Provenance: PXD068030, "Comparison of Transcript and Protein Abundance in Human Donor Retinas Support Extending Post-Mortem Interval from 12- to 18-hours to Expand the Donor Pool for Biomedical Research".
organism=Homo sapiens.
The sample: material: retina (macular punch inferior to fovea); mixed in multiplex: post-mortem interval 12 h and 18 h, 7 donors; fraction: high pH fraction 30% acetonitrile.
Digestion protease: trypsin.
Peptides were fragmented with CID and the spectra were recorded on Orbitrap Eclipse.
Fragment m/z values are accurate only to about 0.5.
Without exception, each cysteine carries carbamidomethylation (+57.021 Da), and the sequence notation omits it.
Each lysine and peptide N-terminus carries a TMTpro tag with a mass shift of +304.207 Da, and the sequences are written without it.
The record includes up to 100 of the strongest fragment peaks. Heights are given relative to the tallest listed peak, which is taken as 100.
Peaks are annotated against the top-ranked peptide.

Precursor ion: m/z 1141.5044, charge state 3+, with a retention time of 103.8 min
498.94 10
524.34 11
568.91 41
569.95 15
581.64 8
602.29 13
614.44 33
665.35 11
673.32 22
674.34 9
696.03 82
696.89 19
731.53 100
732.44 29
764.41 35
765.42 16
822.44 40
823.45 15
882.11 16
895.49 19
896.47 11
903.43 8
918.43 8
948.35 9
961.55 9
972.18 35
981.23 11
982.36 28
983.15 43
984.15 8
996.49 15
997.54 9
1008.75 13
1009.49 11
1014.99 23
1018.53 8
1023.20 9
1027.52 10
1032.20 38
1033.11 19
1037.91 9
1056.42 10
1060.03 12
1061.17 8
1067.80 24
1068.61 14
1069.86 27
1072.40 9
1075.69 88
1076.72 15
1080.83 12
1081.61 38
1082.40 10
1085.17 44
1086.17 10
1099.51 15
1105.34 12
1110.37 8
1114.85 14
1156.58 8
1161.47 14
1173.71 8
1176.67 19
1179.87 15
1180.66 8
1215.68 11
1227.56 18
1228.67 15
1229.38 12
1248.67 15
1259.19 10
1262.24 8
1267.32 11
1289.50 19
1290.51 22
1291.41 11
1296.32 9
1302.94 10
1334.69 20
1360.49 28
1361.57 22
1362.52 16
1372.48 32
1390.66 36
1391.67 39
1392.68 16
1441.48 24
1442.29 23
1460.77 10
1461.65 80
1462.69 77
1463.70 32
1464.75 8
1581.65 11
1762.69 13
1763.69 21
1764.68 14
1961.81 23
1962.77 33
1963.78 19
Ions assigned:
614.44 b8++
665.35 b3
673.32 y5
674.34 y5 iso1
696.03 b9++
731.53 b10++
764.41 b4
765.42 b4 iso1
895.49 b5
896.47 b5 iso1
982.36 b15++
996.49 b6
997.54 b6 iso1
1023.20 b16-H2O++
1032.20 b16++
1067.80 b17++
1072.40 y9
1156.58 b7
1227.56 b8
1228.67 b8 iso1
1289.50 y11
1360.49 y12
1361.57 y12 iso1
1390.66 b9
1391.67 b9 iso1
1441.48 b24++ or y13-H2O
1461.65 b10
1462.69 b10 iso1
1961.81 y18
1962.77 y18 iso1
ID: SSWVMTCAYAPSGNFVACGGLDNMCSIY
Match confidence: 99%
Other possibilities: none close
Molecular formula: C141[13C]7H221N35[15N]2O46S5
Calculated mass: 3421.4871 Da
Precursor mass error: +1.3 ppm
Matched intensity: 43%
Cleavages seen: 13 of 27
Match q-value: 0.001
Precursor neutral mass: 3421.491 Da
Order not shown by the fragments: S1-W3, P11-F15, C18-G19, G20-N23, M24-Y28